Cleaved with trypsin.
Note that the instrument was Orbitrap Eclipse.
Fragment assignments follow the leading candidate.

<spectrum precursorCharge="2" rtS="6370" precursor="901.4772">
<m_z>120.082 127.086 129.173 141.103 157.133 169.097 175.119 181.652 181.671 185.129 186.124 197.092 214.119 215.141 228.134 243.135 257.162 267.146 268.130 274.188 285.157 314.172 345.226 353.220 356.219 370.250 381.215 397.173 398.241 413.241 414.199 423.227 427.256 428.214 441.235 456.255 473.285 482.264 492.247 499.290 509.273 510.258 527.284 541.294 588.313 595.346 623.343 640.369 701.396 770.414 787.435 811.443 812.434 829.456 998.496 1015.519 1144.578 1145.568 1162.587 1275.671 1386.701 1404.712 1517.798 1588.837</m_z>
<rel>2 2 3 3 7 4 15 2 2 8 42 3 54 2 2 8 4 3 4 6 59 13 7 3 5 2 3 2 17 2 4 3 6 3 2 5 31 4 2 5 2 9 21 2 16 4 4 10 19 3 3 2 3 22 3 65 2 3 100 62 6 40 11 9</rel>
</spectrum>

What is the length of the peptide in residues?
It contains 16 residues.

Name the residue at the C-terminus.
Arginine (R)

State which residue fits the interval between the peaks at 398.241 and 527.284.
The spacing comes out at 129.043. That corresponds to glutamate (E), residue mass 129.043.

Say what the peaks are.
{"175.119": "y1 +R", "274.188": "y2 +V", "345.226": "y3 +A", "473.285": "y4 +Q", "588.313": "y5 +D", "701.396": "y6 +L", "829.456": "y7 +Q", "1015.519": "y9 +DA", "1162.587": "y10 +F", "1275.671": "y11 +L", "1404.712": "y12 +E", "1517.798": "y13 +L", "1588.837": "y14 +A", "214.119": "b2 +NV", "285.157": "b3 +A", "398.241": "b4 +L", "527.284": "b5 +E", "640.369": "b6 +L", "787.435": "b7 +F", "456.255": "y4-NH3", "811.443": "y7-H2O", "812.434": "y7-NH3", "998.496": "y9-NH3", "1144.578": "y10-H2O", "1145.568": "y10-NH3", "1386.701": "y12-H2O", "197.092": "b2-NH3", "267.146": "b3-H2O", "268.130": "b3-NH3", "381.215": "b4-NH3", "509.273": "b5-H2O", "510.258": "b5-NH3", "623.343": "b6-NH3", "770.414": "b7-NH3", "186.124": "a2", "257.162": "a3", "499.290": "a5", "157.133": "internal AL-CO", "185.129": "internal AL", "215.141": "internal LE-CO", "243.135": "internal LE", "314.172": "internal ALE", "356.219": "internal LEL", "413.241": "internal VALE", "414.199": "internal DQAV", "427.256": "internal ALEL", "428.214": "internal DAQL", "120.082": "immonium F"}

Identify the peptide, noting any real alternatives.
NVALELFDAQLDQAVR - 0.99

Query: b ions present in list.
b2, b3, b4, b5, b6 and b7.

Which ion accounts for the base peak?
m/z 1162.587 corresponds to y10, i.e. the last 10 residues (FDAQLDQAVR), charge 1+.

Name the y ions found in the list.
y1, y2, y3, y4, y5, y6, y7, y9, y10, y11, y12, y13 and y14.